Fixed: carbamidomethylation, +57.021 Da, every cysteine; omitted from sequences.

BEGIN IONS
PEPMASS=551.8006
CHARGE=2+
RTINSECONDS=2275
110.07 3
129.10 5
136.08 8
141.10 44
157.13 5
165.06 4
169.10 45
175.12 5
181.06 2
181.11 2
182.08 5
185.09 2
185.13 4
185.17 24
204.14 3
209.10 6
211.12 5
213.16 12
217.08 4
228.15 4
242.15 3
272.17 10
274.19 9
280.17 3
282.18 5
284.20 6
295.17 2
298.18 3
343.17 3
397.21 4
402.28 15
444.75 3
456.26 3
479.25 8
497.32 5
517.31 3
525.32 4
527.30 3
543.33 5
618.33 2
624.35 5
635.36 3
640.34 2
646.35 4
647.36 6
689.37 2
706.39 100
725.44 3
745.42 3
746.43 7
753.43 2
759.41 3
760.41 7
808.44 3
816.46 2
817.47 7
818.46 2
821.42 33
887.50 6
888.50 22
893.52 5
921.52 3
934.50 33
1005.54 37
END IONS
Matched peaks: 182.08 y1 +Y | 295.17 y2 +L | 479.25 y4 +PS | 635.36 y5 +R | 706.39 y6 +A | 821.42 y7 +D | 934.50 y8 +L | 1005.54 y9 +A | 169.10 b2 +PA | 282.18 b3 +L | 397.21 b4 +D | 624.35 b6 +AR | 808.44 b8 +PS | 921.52 b9 +L | 618.33 y5-NH3 | 689.37 y6-NH3 | 141.10 a2 | 893.52 a9 | 157.13 int(AL-CO) | 185.09 int(PS) | 185.13 int(AL) | 280.17 int(PSL-H2O) | 298.18 int(PSL) | 343.17 int(DAR) | 456.26 int(LDAR) | 136.08 Imm-Y
Candidate sequences:
1. PALDARPSLY (prob. 0.99)
Modifications: none; Formula: C50H79N13O15; Precursor mass error: +4.3 ppm; Protein's organism: Homo sapiens; Measured neutral mass: 1101.587 Da

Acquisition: The biological material was derived from Homo sapiens. MS2 fragmentation method: HCD.